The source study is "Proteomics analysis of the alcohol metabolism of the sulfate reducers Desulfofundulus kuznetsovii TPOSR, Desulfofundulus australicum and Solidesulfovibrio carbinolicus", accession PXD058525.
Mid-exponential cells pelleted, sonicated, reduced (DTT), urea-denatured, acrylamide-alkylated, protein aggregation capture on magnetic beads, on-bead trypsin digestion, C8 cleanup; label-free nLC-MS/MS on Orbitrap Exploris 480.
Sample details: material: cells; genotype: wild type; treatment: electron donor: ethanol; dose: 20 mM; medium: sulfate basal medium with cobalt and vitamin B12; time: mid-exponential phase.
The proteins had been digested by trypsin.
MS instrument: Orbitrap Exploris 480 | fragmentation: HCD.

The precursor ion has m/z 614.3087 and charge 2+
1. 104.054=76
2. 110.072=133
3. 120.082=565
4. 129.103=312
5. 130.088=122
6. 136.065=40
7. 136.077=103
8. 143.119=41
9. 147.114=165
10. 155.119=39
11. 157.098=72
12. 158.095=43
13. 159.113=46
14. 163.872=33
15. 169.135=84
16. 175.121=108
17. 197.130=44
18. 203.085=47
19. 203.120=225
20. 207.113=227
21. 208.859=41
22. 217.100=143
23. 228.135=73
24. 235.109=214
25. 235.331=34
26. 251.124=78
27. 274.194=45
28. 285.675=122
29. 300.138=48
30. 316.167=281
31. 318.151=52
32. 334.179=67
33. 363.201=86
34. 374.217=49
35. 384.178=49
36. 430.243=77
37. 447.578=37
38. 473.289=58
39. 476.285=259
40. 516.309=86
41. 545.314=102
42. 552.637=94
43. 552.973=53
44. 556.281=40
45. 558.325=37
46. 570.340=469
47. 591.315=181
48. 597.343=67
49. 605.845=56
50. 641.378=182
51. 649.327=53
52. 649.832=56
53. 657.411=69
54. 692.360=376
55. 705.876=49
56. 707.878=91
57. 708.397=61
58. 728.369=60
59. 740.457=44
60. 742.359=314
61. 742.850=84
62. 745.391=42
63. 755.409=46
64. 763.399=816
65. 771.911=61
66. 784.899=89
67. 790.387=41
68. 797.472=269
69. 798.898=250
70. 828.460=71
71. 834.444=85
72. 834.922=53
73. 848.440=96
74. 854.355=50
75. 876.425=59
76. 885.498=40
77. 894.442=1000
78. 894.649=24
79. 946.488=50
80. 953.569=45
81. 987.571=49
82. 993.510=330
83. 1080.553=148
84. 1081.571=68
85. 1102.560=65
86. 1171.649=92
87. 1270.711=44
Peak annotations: 104.05: imm M; 120.08: imm F; 158.10: y(1)-NH3; 175.12: y(1); 203.09: internal MA; 207.11: a(2); 217.10: b(2)-H2O; 235.11: b(2); 300.14: internal SVM-H2O; 316.17: b(3)-H2O; 318.15: internal SVM; 334.18: b(3); 363.20: y(3); 476.29: y(4); 591.32: y(5); 692.36: y(6); 745.39: y(7)-H2O; 763.40: y(7); 876.43: y(8)-H2O; 894.44: y(8); 993.51: y(9); 1080.55: y(10)
Suggested sequence: FSVMATDISTR
Reliability: almost certain, 99%
Elemental formula: C52H86N14O18S | Calculated monoisotopic mass: 1226.5965 Da | Precursor mass error: +5.1 ppm | Matched intensity: 47% | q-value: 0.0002 | Protein match: protein-glutamate O-methyltransferase (C3Y92_11445, A0A4P6HP03) | Location: 151-161 | Order taken from the database: S9-T10
Looks chimeric with: GVAYLQEQGVGVAPVAQR, charge 3, m/z 614.67; its peaks: 157.10: b(2); 228.14: b(3); 374.22: y(3); 473.29: y(4); 570.34: y(5); 641.38: y(6); 797.47: y(8); 1102.56: b(11)